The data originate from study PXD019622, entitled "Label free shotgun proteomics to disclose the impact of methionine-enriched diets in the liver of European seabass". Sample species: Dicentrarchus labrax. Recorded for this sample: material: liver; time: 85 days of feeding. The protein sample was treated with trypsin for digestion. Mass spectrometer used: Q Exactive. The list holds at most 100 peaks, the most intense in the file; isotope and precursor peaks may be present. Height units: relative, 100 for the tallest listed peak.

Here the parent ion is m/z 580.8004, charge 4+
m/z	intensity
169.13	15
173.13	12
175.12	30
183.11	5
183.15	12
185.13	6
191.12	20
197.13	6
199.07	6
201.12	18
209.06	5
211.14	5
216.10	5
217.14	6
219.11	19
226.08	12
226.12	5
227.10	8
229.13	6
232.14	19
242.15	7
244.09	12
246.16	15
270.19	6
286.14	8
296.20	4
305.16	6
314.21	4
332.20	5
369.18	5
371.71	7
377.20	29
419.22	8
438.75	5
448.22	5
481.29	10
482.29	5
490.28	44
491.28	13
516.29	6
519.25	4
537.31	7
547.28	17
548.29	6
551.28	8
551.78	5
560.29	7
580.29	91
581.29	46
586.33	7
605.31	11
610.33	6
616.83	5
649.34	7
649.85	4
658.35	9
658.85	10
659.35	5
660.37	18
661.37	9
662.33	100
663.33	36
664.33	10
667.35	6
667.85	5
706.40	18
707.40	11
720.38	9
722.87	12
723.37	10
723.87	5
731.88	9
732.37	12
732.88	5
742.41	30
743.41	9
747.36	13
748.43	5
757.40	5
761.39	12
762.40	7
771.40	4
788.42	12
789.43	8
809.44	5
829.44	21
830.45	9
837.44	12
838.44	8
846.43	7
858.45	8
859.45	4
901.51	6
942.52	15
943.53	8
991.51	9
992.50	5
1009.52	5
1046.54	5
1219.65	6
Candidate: ENPIFRPHQLTEPVGDLMAR
Assignment confidence: secure, 99%
PTMs: none
Elemental formula: C102H162N30O30S
Calculated monoisotopic mass: 2319.1794 Da
Share of listed intensity explained: 46%
Protein match: RING-type E3 ubiquitin transferase (trim25, A0A8C4F4N8)
Species: Dicentrarchus labrax
Precursor neutral mass: 2319.172 Da
Residues whose order the peaks leave open: E1-N2, P3-R6, P7-H8
Peak annotations: 169.13 is internal-PV-CO | 175.12 is y1 | 183.15 is internal-PI-CO | 197.13 is internal-PV | 211.14 is internal-PI | 216.10 is a2 | 226.08 is b2-H2O | 227.10 is internal-EP | 229.13 is y2-NH3 | 242.15 is internal-QL | 244.09 is b2 | 246.16 is y2 | 286.14 is internal-GDL | 369.18 is internal-PVGD | 377.20 is y3 | 490.28 is y4 | 491.28 is y4 isotope | 551.28 is b9-H2O++ | 551.78 is b9-H2O++ isotope | 560.29 is b9++ | 605.31 is y5 | 616.83 is b10++ | 658.35 is b11-H2O++ | 658.85 is b11-H2O++ isotope | 659.35 is b11-H2O++ 2nd isotope | 662.33 is y6 | 663.33 is y6 isotope | 664.33 is y6 2nd isotope | 667.35 is b11++ | 667.85 is b11++ isotope | 722.87 is b12-H2O++ | 723.37 is b12-H2O++ isotope | 723.87 is b12-H2O++ 2nd isotope | 731.88 is b12++ | 732.37 is b12++ isotope | 732.88 is b12++ 2nd isotope | 748.43 is internal-PIFRPH | 757.40 is b6 | 761.39 is y7 | 762.40 is y7 isotope | 771.40 is b13-H2O++ | 858.45 is y8 | 859.45 is y8 isotope | 991.51 is b8